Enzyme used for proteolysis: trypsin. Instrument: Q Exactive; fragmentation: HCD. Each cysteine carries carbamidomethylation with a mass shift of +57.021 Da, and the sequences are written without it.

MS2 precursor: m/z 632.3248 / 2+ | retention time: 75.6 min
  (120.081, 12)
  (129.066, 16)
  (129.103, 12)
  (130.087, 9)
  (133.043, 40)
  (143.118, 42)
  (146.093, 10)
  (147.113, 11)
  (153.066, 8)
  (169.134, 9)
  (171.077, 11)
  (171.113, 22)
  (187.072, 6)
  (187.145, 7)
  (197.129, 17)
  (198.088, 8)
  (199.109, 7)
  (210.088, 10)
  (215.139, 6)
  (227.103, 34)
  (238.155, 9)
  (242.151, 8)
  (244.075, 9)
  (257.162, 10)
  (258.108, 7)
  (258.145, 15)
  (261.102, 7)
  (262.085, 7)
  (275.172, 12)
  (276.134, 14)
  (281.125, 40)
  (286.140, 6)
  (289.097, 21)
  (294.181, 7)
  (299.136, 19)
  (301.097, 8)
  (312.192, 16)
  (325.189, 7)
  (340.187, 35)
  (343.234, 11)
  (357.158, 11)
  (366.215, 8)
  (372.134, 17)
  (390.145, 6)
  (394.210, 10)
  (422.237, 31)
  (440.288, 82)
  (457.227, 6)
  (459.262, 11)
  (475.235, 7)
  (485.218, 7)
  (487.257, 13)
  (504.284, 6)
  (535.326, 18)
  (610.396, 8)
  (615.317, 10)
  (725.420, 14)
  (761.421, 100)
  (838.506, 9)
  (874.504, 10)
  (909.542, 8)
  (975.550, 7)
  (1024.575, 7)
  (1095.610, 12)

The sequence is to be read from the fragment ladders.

Precursor record: m/z 632.3248 | charge 2+ | neutral mass 1262.635 Da.

The y-ion series, read from the C-terminus, with a start of 19.018 (water plus a proton):
y1 147.113: +128.095 = K
y2 275.172: +128.059 = Q
y3 422.237: +147.065 = F
y4 535.326: +113.089 = L/I
y6 761.421: +226.095 = a gap that may be E + P (this step gives no order)
y7 874.504: +113.083 = L/I
y8 975.550: +101.046 = T
How far from the last y ion to MH+? 288.09 = a gap that may be C(+57.02) + Q (this step gives no order)

b series | from N-terminus | start H+ (1.007):
b(n) 129.066: +128.059 = a gap that may be Q, or A + G (this step gives no order)
b(n) 289.097: +160.031 = C(+57.02)
b(n) 390.145: +101.048 = T

What the steps support is [gap 128.059]CTL[gap 226.095]LFQK; they leave the rest open. L is written for L/I.

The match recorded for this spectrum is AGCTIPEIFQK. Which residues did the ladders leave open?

128.059 = AG (calculated 128.059)
226.095 = PE (calculated 226.095)
Its calculated mass is 1262.633 Da, and the precursor gives 1262.635.

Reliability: firm, 99%
Interpreted peaks: y6 (761.421), imm C(cam) (133.043), IPE internal (340.187), y3 (422.237), b3 (289.097), y4 (535.326), b4-H2O (372.134), TIP internal (312.192), b2 (129.066), y2-NH3 (258.145), PEIF internal (487.257), y1-H2O (129.103), y2 (275.172), imm F (120.081), y1 (147.113), PEIFQ internal (615.317), y7 (874.504), y2-H2O (257.162), y1-NH3 (130.087), y8 (975.550), a3 (261.102), TIP-H2O internal (294.181), b5-H2O (485.218), b4 (390.145)